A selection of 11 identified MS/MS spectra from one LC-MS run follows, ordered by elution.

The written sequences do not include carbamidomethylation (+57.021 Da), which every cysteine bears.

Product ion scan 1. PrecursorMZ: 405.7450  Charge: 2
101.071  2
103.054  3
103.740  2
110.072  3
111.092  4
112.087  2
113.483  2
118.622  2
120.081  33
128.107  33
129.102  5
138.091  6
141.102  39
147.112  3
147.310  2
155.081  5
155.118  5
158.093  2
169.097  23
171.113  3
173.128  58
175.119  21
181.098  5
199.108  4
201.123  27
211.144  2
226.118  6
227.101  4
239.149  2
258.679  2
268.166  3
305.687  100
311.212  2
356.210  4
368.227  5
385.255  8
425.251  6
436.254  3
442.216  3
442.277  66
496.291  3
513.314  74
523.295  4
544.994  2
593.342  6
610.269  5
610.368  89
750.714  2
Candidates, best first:
1. VTPAGPLR - 99%
PTMs: none | Formula: C36H63N11O10 | Theoretical neutral mass: 809.4759 Da | Explained intensity: 81% | Stretches of unproven order: P6-L7
Fragment assignments: 305.687 -> y6++, 610.368 -> y6, 513.314 -> y5, 442.277 -> y4, 173.128 -> a2, 141.102 -> int. PA-CO, 201.123 -> b2, 169.097 -> int. PA, 175.119 -> y1, 385.255 -> y3, 593.342 -> y6-NH3, 226.118 -> int. PAG, 425.251 -> y4-NH3, 181.098 -> int. TP-H2O, 155.081 -> int. GP, 368.227 -> y3-NH3, 356.210 -> y7++, 199.108 -> int. TP, 268.166 -> int. GPL, 171.113 -> int. TP-CO, 436.254 -> int. PAGPL, 496.291 -> y5-NH3, 112.087 -> R-NH3 immonium, 158.093 -> y1-NH3, 211.144 -> int. PL

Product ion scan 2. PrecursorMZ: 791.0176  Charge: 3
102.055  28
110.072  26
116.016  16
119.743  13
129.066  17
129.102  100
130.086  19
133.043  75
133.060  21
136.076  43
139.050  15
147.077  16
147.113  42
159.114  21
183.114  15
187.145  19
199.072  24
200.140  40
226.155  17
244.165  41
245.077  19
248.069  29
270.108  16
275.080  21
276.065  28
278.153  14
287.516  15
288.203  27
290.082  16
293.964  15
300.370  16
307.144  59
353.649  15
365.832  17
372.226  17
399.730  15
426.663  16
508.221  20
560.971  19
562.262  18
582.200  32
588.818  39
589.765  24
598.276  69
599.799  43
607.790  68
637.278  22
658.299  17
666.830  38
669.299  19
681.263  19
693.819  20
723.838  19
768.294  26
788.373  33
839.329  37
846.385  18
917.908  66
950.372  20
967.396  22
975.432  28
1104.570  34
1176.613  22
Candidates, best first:
1. VSDNQGLHHDSTIQASVCDCK - 90%
PTMs: only the fixed ones | Formula: C94H151N31O37S2 | Theoretical neutral mass: 2370.0329 Da | Explained intensity: 32% | Stretches of unproven order: V1-I13
Fragment assignments: 129.102 -> y1-H2O, 133.043 -> C(cam) immonium, 307.144 -> y2, 147.113 -> y1, 839.329 -> y7, 582.200 -> y4, 975.432 -> b18++, 110.072 -> H immonium, 768.294 -> y6, 637.278 -> b12-H2O++, 967.396 -> y8, 159.114 -> a2, 950.372 -> y8-NH3, 693.819 -> b13-H2O++, 130.086 -> y1-NH3, 681.263 -> y5

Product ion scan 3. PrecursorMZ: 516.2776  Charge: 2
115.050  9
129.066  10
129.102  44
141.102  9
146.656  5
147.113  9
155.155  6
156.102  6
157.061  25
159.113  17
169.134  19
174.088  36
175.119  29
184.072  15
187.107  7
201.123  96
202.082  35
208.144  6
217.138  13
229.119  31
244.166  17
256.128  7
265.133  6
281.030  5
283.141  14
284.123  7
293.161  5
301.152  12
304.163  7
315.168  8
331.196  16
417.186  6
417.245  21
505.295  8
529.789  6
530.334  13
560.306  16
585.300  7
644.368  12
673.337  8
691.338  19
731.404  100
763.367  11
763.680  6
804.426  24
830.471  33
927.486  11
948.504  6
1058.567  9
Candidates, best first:
1. NSVSNIIER - 99%
PTMs: none | Formula: C42H74N14O16 | Theoretical neutral mass: 1030.5407 Da | Explained intensity: 40% | Protein: Apolipoprotein B-100 (apoba, A0A1S3SQ44) | Residues: 4082-4090 | Stretches of unproven order: N1-S2
Fragment assignments: 731.404 -> y6, 174.088 -> a2, 202.082 -> b2, 830.471 -> y7, 175.119 -> y1, 417.245 -> y3, 184.072 -> b2-H2O, 283.141 -> b3-H2O, 530.334 -> y4, 644.368 -> y5, 301.152 -> b3, 315.168 -> int. SNI, 284.123 -> b3-NH3, 304.163 -> y2

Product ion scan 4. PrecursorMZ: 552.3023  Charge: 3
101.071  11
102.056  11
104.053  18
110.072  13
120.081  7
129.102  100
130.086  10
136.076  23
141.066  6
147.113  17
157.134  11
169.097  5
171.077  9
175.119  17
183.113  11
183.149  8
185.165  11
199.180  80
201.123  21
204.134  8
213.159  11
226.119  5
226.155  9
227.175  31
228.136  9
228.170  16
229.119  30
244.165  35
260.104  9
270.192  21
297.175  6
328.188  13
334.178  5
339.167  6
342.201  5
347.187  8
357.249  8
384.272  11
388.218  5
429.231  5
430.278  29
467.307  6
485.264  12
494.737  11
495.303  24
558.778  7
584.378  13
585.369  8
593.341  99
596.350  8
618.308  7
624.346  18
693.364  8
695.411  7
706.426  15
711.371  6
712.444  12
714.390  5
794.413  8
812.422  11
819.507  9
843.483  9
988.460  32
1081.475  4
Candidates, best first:
1. RLPQESTMQVQLPK - 99%
PTMs: none | Formula: C71H123N21O22S | Theoretical neutral mass: 1653.8872 Da | Explained intensity: 39% | Protein: Alpha-2-antiplasmin isoform X1 (LOC106567902, A0A1S3LQW1) | Residues: 310-323 | Stretches of unproven order: R1-L2, P3-Q4, V10-Q11
Fragment assignments: 129.102 -> y1-H2O, 244.165 -> y2, 495.303 -> b4, 270.192 -> b2, 104.053 -> M immonium, 624.346 -> b5, 175.119 -> b3-H2O++, 147.113 -> y1, 584.378 -> y5, 712.444 -> y6, 102.056 -> E immonium, 812.422 -> b7, 101.071 -> Q immonium, 130.086 -> y1-NH3, 843.483 -> y7, 226.155 -> y2-H2O, 347.187 -> b6-H2O++, 357.249 -> y3, 596.350 -> a5, 794.413 -> b7-H2O, 693.364 -> y12++, 695.411 -> y6-NH3, 467.307 -> a4, 711.371 -> b6

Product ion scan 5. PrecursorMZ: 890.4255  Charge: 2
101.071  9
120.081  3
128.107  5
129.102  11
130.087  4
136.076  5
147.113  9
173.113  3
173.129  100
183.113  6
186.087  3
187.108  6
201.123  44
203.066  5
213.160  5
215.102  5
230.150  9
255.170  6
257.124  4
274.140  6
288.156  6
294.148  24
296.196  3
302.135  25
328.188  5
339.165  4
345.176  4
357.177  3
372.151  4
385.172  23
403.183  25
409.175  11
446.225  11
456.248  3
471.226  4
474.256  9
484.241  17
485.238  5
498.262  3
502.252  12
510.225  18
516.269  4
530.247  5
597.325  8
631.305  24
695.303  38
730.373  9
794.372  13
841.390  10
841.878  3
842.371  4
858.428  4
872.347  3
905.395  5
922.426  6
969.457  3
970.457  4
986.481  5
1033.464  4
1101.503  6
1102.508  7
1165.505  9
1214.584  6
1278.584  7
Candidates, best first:
1. TVSDVLDQQVGQTDM(+15.99)K - 99%
PTMs: oxidation on M15 | Formula: C72H122N20O30S | Theoretical neutral mass: 1778.8356 Da | Explained intensity: 86% | Protein: Apolipoprotein B-100 isoform X1 (apobb.1, A0A1S3M8X5) | Residues: 1175-1190 | Stretches of unproven order: T1-V2, D7-Q8, G11-Q12
Fragment assignments: 173.129 -> a2, 201.123 -> b2, 695.303 -> y6, 403.183 -> b4, 302.135 -> int. VSD, 631.305 -> y6-CH4SO, 294.148 -> y2, 385.172 -> b4-H2O, 510.225 -> y4, 484.241 -> b5-H2O, 794.372 -> y7, 502.252 -> b5, 446.225 -> y4-CH4SO, 129.102 -> y1-H2O, 409.175 -> y3, 841.390 -> b8-NH3, 1165.505 -> y10, 230.150 -> y2-CH4SO, 730.373 -> y7-CH4SO, 474.256 -> a5, 147.113 -> y1, 101.071 -> Q immonium, 597.325 -> b6-H2O, 288.156 -> b3, 922.426 -> y8, 187.108 -> int. VS, 183.113 -> b2-H2O, 215.102 -> int. DV, 905.395 -> y8-NH3, 485.238 -> int. LDQQ, 986.481 -> b9, 328.188 -> int. DVL, 203.066 -> int. SD, 213.160 -> int. VL, 1033.464 -> y9-NH3, 345.176 -> y3-CH4SO, 130.087 -> y1-NH3, 372.151 -> int. DQQ, 257.124 -> int. QQ, 858.428 -> b8, 970.457 -> b9-NH3 13C, 969.457 -> b9-NH3, 456.248 -> int. VLDQ, 186.087 -> int. GQ, 357.177 -> int. LDQ

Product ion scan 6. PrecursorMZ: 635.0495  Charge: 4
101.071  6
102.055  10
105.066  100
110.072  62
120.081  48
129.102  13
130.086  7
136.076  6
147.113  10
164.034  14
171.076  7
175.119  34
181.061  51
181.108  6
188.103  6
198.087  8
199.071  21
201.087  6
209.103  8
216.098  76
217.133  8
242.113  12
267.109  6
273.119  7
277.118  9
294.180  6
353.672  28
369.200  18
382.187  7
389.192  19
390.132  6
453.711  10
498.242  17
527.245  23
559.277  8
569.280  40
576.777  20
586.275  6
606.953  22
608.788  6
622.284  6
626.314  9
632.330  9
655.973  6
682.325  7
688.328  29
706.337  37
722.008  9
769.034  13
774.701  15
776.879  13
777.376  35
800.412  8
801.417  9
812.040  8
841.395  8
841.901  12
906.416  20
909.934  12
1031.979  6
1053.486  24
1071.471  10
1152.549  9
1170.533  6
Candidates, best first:
1. SQGTTPFHETAEVVFEAHAEGHR - 99%
PTMs: none | Formula: C110H161N33O37 | Theoretical neutral mass: 2536.1731 Da | Explained intensity: 70% | Protein: Transthyretin (ttr, A0A1S3KJI0) | Residues: 103-125 | Stretches of unproven order: S1-Q2, T10-E12, G21-H22
Fragment assignments: 216.098 -> b2, 110.072 -> H immonium, 120.081 -> F immonium, 569.280 -> y5, 706.337 -> y6, 777.376 -> y7, 175.119 -> y1, 688.328 -> y18+++, 353.672 -> y6++, 1053.486 -> y9, 527.245 -> y9++, 606.953 -> y16+++, 199.071 -> b2-NH3, 906.416 -> y8, 576.777 -> y10++, 389.192 -> y7++, 369.200 -> y3, 498.242 -> y4, 774.701 -> y21+++, 776.879 -> y14++, 841.901 -> y15++ 13C, 909.934 -> y16++, 102.055 -> E immonium, 453.711 -> y8++, 1152.549 -> y10, 626.314 -> y11++, 277.118 -> int. FE, 722.008 -> y19+++, 841.395 -> y15++, 198.087 -> b2-H2O, 209.103 -> int. AH, 682.325 -> y12-NH3++, 382.187 -> int. PFH, 273.119 -> b3, 101.071 -> Q immonium, 188.103 -> a2, 1031.979 -> y18++, 181.108 -> int. AH-CO, 201.087 -> int. AE, 655.973 -> y17+++, 267.109 -> int. HE

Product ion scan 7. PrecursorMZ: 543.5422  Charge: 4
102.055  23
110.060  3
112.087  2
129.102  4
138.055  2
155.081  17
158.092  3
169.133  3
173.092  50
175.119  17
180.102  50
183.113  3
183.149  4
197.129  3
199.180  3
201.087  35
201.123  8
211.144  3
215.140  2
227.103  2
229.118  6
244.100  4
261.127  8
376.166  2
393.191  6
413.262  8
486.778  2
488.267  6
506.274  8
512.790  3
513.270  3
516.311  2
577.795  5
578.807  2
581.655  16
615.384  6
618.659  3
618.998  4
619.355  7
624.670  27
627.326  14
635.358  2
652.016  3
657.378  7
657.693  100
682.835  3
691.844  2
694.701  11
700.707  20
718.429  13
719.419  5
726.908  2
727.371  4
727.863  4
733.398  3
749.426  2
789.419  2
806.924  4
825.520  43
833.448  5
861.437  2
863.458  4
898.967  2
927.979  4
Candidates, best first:
1. AEVELCRPLRNDVLISMR - 99%
PTMs: only the fixed ones | Formula: C91H159N29O28S2 | Theoretical neutral mass: 2170.1351 Da | Explained intensity: 61% | Stretches of unproven order: L5-R7, P8-N11, S16-M17
Fragment assignments: 657.693 -> y16+++, 173.092 -> a2, 201.087 -> b2, 624.670 -> y15+++, 102.055 -> E immonium, 700.707 -> y17+++, 175.119 -> y1, 581.655 -> y14+++, 718.429 -> y6, 201.123 -> int. IS, 506.274 -> y4, 619.355 -> y5, 657.378 -> y11++, 229.118 -> int. EV, 488.267 -> y4-H2O, 393.191 -> y3, 833.448 -> y7, 183.149 -> int. PL-CO, 806.924 -> y13-NH3++, 727.371 -> b12++, 158.092 -> y1-NH3, 211.144 -> int. PL, 183.113 -> int. IS-H2O, 112.087 -> R-NH3 immonium, 376.166 -> y3-NH3, 726.908 -> y12-NH3++

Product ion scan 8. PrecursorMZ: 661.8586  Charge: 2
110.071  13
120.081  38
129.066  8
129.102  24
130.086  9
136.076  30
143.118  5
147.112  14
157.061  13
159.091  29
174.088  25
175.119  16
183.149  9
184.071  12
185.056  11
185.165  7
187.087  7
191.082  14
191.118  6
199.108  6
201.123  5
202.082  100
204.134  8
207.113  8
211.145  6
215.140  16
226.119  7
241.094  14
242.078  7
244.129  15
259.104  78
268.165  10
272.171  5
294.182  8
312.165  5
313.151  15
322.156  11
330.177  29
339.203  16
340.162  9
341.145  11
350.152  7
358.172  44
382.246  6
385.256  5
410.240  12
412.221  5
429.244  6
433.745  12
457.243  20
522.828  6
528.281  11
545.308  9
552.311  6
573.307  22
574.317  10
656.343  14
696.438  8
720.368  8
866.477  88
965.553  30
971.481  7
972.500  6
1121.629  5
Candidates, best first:
1. NSGVVPLGAAYFK - 99%
PTMs: none | Formula: C62H95N15O17 | Theoretical neutral mass: 1321.7030 Da | Explained intensity: 73% | Stretches of unproven order: N1-S2, P6-L7, G8-A9
Fragment assignments: 202.082 -> b2, 866.477 -> b10, 259.104 -> b3, 358.172 -> b4, 120.081 -> F immonium, 965.553 -> y9, 136.076 -> Y immonium, 330.177 -> a4, 174.088 -> a2, 129.102 -> y1-H2O, 573.307 -> int. PLGAAY, 457.243 -> b5, 339.203 -> int. PLGA, 244.129 -> int. SGV, 241.094 -> b3-H2O, 147.112 -> y1, 656.343 -> y6, 410.240 -> int. PLGAA, 433.745 -> y8++, 184.071 -> b2-H2O, 528.281 -> y4, 341.145 -> b4-NH3, 185.056 -> b2-NH3, 268.165 -> int. PLG, 340.162 -> b4-H2O, 183.149 -> int. PL-CO, 130.086 -> y1-NH3, 294.182 -> y2, 129.066 -> int. GA, 226.119 -> int. SGV-H2O, 242.078 -> b3-NH3, 429.244 -> a5, 211.145 -> int. PL, 1121.629 -> y11

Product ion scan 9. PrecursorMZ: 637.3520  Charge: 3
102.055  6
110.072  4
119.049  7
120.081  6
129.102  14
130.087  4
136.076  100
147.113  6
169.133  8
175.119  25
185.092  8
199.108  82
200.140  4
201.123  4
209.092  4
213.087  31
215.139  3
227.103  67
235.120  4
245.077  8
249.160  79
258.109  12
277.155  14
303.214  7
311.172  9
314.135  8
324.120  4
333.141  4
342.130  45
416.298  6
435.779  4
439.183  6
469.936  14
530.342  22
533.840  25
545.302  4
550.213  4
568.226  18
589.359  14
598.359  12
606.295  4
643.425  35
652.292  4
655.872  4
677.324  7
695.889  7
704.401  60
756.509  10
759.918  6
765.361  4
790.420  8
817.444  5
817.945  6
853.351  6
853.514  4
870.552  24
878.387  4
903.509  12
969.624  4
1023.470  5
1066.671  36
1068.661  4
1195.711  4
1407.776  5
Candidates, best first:
1. LYPEPDEPVNILNIKR - 99%
PTMs: none | Formula: C87H140N22O26 | Theoretical neutral mass: 1909.0309 Da | Explained intensity: 83% | Protein: Apolipoprotein B-100 (apoba, A0A1S3SQ44) | Residues: 135-150 | Stretches of unproven order: L1-Y2, P3-E4
Fragment assignments: 136.076 -> Y immonium, 199.108 -> int. PE-CO, 249.160 -> a2, 227.103 -> int. PE, 704.401 -> y12++, 342.130 -> int. EPD, 1066.671 -> y9, 643.425 -> y5, 213.087 -> int. PD, 175.119 -> y1, 533.840 -> y9++, 870.552 -> y7, 530.342 -> y4, 568.226 -> int. PEPDE, 277.155 -> b2, 589.359 -> y10-H2O++, 598.359 -> y10++, 756.509 -> y6, 311.172 -> int. PVN, 245.077 -> int. DE, 185.092 -> int. PD-CO, 695.889 -> y12-NH3++, 303.214 -> y2, 416.298 -> y3, 817.945 -> y14++ 13C, 439.183 -> int. PEPD, 759.918 -> y13-H2O++, 102.055 -> E immonium, 817.444 -> y14++, 655.872 -> y11++, 200.140 -> y3-NH3++, 652.292 -> int. PDEPVN, 545.302 -> y14+++, 324.120 -> int. EPD-H2O, 209.092 -> int. PE-H2O, 969.624 -> y8, 1195.711 -> y10, 435.779 -> y7++

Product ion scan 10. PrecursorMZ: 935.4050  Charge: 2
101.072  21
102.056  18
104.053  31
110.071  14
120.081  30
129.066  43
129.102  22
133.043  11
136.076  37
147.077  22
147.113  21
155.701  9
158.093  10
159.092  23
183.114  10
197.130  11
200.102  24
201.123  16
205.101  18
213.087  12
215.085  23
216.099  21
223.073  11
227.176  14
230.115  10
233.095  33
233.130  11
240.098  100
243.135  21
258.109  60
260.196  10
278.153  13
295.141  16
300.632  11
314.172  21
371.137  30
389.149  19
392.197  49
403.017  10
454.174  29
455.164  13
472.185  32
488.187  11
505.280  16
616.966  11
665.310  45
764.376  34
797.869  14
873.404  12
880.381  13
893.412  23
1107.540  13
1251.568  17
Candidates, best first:
1. EQMTESGDVEVCINMK - 99%
PTMs: only the fixed ones | Formula: C74H124N20O30S3 | Theoretical neutral mass: 1868.7954 Da | Explained intensity: 55% | Protein: Complement C5 isoform X1 (c5, A0A1S3PRG9) | Residues: 286-301 | Stretches of unproven order: E1-Q2, T4-E5, S6-V9
Fragment assignments: 240.098 -> b2-H2O, 258.109 -> b2, 392.197 -> y3, 665.310 -> y5, 764.376 -> y6, 233.095 -> int. MT, 472.185 -> b4-H2O, 104.053 -> M immonium, 371.137 -> b3-H2O, 893.412 -> y7, 215.085 -> int. MT-H2O, 129.102 -> y1-H2O, 147.113 -> y1, 101.072 -> Q immonium, 389.149 -> b3, 205.101 -> int. MT-CO, 102.056 -> a1, 1251.568 -> y11, 505.280 -> y4, 278.153 -> y2, 133.043 -> C(cam) immonium, 230.115 -> a2

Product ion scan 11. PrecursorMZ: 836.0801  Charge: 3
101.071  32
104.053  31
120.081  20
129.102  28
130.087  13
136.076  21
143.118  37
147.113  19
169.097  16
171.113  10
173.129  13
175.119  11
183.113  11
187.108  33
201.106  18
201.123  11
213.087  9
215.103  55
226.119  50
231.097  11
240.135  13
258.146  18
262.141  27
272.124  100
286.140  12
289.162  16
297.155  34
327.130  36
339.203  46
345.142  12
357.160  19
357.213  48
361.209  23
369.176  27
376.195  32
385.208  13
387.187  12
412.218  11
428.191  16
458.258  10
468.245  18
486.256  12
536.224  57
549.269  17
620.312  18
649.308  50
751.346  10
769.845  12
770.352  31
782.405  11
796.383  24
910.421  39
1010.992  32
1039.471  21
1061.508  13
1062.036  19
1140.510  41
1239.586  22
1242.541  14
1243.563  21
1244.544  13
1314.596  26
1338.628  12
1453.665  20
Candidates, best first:
1. VDGITPDNLKDVVTENFLCSGGR - 99%
PTMs: only the fixed ones | Formula: C106H172N30O38S | Theoretical neutral mass: 2505.2170 Da | Explained intensity: 56% | Protein: C3/C5 convertase (LOC106602980, A0A1S3RH23) | Residues: 662-684 | Stretches of unproven order: V1-D2, P6-K10, D11-V12
Fragment assignments: 272.124 -> b3, 536.224 -> y5, 215.103 -> b2, 649.308 -> y6, 357.213 -> a4, 1140.510 -> y10, 910.421 -> y8, 143.118 -> int. GI-CO, 327.130 -> int. PDN, 187.108 -> a2, 1010.992 -> y18++, 376.195 -> y4, 796.383 -> y7, 1239.586 -> y11, 1039.471 -> y9, 1453.665 -> y13, 120.081 -> F immonium, 468.245 -> b5-H2O, 289.162 -> y3, 173.129 -> int. VT-CO, 385.208 -> b4, 1061.508 -> y19++, 387.187 -> int. DGIT, 486.256 -> b5, 286.140 -> int. DGI, 345.142 -> int. TEN, 175.119 -> y1, 231.097 -> int. TE, 183.113 -> int. VT-H2O, 201.123 -> int. VT, 458.258 -> a5, 171.113 -> int. GI, 213.087 -> int. PD
Likely interfering peptide: MPQASFQEMAGMVDK/2 at m/z 835.37, with 147.113 -> y1, 262.141 -> y2, 357.160 -> b3, 361.209 -> y3, 549.269 -> y5, 751.346 -> y7, 1242.541 -> y11

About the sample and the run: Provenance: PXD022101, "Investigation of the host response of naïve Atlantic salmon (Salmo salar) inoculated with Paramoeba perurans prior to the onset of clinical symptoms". In terms of species, the sample is from Salmo salar. Serum diluted in Tris/SDS buffer, reduced with DTT, FASP clean-up, iodoacetamide alkylation, trypsin digestion, C18 StageTip desalting; 60 min C18 nanoLC gradient, Q Exactive data-dependent top-12 HCD, label-free. Sample conditions: material: blood serum. Digestion: trypsin. Measured on Q Exactive (HCD).